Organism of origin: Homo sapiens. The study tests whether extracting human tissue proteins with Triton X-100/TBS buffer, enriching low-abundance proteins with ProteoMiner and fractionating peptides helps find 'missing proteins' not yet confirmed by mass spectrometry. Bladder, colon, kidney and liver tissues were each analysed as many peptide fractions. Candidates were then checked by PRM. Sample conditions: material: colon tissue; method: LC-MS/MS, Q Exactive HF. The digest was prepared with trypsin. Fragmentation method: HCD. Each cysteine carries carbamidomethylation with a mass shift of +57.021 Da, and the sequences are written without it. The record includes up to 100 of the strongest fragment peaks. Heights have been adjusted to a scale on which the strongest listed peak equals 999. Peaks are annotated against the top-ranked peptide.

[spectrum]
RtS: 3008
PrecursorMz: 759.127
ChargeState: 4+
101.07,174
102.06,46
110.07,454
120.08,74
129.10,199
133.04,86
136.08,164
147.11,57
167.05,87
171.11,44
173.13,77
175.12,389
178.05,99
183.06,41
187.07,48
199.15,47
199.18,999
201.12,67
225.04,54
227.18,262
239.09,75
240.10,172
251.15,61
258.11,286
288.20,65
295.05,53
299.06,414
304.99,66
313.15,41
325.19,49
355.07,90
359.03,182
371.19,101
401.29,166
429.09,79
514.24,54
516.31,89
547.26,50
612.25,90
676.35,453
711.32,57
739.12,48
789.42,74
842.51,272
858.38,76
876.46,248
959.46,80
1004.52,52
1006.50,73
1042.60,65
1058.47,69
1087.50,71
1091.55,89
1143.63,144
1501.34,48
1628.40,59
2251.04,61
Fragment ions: 175.12 = y1; 288.20 = y2; 401.29 = y3; 516.31 = y4; 676.35 = y5; 789.42 = y6; 876.46 = y7; 1004.52 = y8; 1091.55 = y9; 227.18 = b2; 199.18 = a2; 173.13 = int. SL-CO; 201.12 = int. SL; 240.10 = int. EQ-H2O; 251.15 = int. IH; 258.11 = int. EQ; 101.07 = imm. Q; 102.06 = imm. E; 110.07 = imm. H; 133.04 = imm. C(cam)
Candidate sequences:
1) LIEQIHPSKDENQHSNASQSLCDIIR isolated at M+1 (leaning, 70%)
2) LIEQIHPSKDENQHSN(+0.98)ASQSLCDIIR (doubtful, 5%)
3) LIEQIHPSKDEN(+0.98)QHSNASQSLCDIIR (doubtful, 5%)
Species: Homo sapiens
Neutral mass: 3032.479 Da (M+1 peak)